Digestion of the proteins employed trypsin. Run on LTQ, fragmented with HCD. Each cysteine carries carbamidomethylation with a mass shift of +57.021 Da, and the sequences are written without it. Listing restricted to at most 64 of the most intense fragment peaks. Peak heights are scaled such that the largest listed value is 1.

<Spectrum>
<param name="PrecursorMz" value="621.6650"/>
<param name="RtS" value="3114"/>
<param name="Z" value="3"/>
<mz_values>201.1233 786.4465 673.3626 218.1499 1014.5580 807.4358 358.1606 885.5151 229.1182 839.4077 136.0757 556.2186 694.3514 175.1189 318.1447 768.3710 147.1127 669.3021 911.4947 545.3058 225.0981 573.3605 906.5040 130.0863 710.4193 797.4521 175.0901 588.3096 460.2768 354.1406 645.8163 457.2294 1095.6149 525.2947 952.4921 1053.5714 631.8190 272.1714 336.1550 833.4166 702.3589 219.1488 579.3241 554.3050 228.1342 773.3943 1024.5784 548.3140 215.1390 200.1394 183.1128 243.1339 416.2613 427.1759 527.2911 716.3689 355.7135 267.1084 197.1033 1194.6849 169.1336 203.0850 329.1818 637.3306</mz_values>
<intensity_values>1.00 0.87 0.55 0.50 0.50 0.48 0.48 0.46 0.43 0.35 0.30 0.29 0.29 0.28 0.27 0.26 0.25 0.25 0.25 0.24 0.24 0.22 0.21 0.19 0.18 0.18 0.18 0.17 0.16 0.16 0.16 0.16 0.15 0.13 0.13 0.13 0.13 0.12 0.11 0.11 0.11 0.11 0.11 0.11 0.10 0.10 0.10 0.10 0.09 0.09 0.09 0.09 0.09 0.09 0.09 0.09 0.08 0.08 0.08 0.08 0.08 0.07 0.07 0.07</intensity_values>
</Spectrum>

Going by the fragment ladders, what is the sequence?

For precursor m/z 621.6650 and charge 3+: neutral mass 1861.973 Da.

In the y series, reading runs from the C-terminus and begins at water plus a proton (19.018):
y1 147.1127: +128.0949 = K
y2 218.1499: +71.0372 = A
y4 460.2768: +242.1269 = maybe E + L/I, or K + N; order not shown
y5 573.3605: +113.0837 = L/I
y6 710.4193: +137.0588 = H
y7 797.4521: +87.0328 = S
y8 911.4947: +114.0426 = N
y9 1024.5784: +113.0837 = L/I
y10 1095.6149: +71.0365 = A
y11 1194.6849: +99.0700 = V
Between the last y ion and the whole peptide (MH+): 668.30 = a stretch that the mass alone does not identify

Stepping through the b ions from the N-terminus, beginning from a proton (1.007):
b2 203.0850: +202.0777 = maybe A + M, or D + S, or T + T; order not shown
b4 427.1759: +224.0909 = maybe H + S; order not shown
b5 556.2186: +129.0427 = E
b6 669.3021: +113.0835 = L/I
b7 768.3710: +99.0689 = V
b8 839.4077: +71.0367 = A
b9 952.4921: +113.0844 = L/I

These singly charged ions give only part of the sequence: {202.0777}{224.0909}ELVALNSHL{242.1269}AK. L is written for L/I.

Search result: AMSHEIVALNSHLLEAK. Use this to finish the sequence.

AM accounts for the 202.0777 gap (calc. 202.078).
SH accounts for the 224.0909 gap (calc. 224.091).
LE accounts for the 242.1269 gap (calc. 242.127).
Peptide mass: 1861.972 Da (calculated).

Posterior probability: 99%
Matched peaks:
147.1127	y1
218.1499	y2
460.2768	y4
573.3605	y5
710.4193	y6
355.7135	y6++
797.4521	y7
911.4947	y8
1024.5784	y9
1095.6149	y10
548.3140	y10++
1194.6849	y11
525.2947	y14+++
554.3050	y15+++
203.0850	b2
427.1759	b4
556.2186	b5
669.3021	b6
768.3710	b7
839.4077	b8
952.4921	b9
645.8163	b12++
702.3589	b13++
130.0863	y1-NH3
200.1394	y2-H2O
201.1233	y2-NH3
329.1818	y3-H2O
175.0901	a2
354.1406	internal-SHE